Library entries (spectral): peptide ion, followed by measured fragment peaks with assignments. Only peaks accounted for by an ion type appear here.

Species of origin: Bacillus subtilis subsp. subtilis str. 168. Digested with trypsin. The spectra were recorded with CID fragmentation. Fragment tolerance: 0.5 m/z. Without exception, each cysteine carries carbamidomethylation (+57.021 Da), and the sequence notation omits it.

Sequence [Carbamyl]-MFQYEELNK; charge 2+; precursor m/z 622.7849
795.5   1000 y6
613.5   883 b4
535.8   724 y8^2+
1070.5   706 y8
984.4   548 b7
450.3   440 b3
632.3   440 y5
503.4   357 y4
923.6   349 y7
322.1   233 b2
742.4   228 b5
433.2   217 b3-NH3
871.5   184 b6
778.5   177 y6-NH3
614.4   155 b4 isotope
1053.5   154 y8-NH3
1098.6   146 b8
906.5   128 y7-NH3
924.5   124 y7 isotope
374.3   111 y3
777.5   111 y6-H2O
1099.5   106 b8 isotope
714.4   95 a5
261.2   83 y2
596.3   56 b4-NH3
Confidence in the match: probable

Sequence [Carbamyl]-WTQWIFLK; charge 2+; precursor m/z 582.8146
573.9   1000 prec-H2O^2+
407.2   112 y3
758.5   63 b5
459.3   63 b3
935.7   60 y7
627.4   55 b4-H2O
1018.6   47 b7
706.6   45 y5
408.3   41 y3 isotope
645.3   39 b4
905.7   32 b6
520.4   32 y4
Confidence in the match: probable